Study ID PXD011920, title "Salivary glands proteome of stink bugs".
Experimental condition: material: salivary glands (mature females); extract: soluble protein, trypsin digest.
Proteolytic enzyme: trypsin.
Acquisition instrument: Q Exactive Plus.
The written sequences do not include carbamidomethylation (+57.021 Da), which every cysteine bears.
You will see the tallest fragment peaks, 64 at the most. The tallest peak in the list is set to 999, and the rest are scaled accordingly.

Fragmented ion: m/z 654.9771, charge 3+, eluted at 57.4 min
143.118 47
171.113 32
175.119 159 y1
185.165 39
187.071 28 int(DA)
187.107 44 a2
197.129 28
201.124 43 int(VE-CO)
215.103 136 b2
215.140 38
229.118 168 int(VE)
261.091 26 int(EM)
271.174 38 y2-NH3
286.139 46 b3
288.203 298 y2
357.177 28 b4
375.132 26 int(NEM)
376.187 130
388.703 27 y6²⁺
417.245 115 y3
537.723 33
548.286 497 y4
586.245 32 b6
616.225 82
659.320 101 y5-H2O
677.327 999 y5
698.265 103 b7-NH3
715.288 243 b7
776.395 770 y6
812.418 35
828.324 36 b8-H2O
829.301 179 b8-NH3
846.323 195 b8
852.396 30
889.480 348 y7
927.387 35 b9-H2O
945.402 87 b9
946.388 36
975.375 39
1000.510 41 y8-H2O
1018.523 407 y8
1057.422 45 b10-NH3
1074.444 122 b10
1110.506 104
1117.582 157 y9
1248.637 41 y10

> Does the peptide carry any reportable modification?
No, none.

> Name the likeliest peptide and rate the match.
VDAADNEMVELVEMEIR (0.99)

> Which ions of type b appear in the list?
b2, b3, b4, b6, b7, b8, b9 and b10.

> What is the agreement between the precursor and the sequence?
The computed m/z is 654.9764; the error is therefore +1.0 ppm.

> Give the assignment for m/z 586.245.
m/z 586.245 is labelled b6, which refers to the first 6 residues (VDAADN), charge 1+.

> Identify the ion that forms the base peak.
At m/z 677.327: y5, corresponding to the last 5 residues (EMEIR), charge 1+.